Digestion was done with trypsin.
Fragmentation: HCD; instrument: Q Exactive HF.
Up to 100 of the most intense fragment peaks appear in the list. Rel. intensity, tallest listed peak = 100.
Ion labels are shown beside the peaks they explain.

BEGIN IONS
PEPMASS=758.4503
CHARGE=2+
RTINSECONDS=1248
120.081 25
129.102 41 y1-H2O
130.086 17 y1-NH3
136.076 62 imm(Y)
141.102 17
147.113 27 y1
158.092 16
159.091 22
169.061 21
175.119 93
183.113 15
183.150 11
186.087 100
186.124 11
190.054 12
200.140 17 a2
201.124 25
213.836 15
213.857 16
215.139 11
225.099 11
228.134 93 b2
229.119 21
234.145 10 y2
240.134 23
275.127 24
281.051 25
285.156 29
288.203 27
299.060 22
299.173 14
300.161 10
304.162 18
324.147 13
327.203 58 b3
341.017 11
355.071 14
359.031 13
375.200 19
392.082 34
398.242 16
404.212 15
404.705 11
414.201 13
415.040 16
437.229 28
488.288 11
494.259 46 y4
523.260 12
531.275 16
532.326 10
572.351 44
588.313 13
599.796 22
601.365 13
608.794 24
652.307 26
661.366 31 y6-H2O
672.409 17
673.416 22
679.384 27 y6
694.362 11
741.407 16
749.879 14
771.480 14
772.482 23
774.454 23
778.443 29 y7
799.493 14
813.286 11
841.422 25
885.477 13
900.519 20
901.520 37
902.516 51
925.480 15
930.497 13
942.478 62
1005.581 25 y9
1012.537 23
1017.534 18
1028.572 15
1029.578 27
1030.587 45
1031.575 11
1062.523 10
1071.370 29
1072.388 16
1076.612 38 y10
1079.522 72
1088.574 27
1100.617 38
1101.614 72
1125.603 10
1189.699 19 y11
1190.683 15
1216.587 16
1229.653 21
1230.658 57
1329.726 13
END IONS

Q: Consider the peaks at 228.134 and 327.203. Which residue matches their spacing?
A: Here the gap is 99.069, a match for valine (V) with its residue mass of 99.068.

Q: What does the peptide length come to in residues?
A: 14 residues.

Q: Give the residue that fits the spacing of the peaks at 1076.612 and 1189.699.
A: Observed 113.087, residue mass 113.084, matched to leucine or isoleucine (L/I).

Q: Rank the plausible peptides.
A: LNVLANIVGKPYSK
Chance of being right: 0.99
Probably mixed in: ANVEAQEVALLAER, charge 2, m/z 756.91; its peaks: 175.12: y1; 186.09: b2; 285.16: b3; 304.16: y2; 375.20: y3; 414.20: b4; 601.37: y5; 672.41: y6; 900.52: y8; 1028.57: y9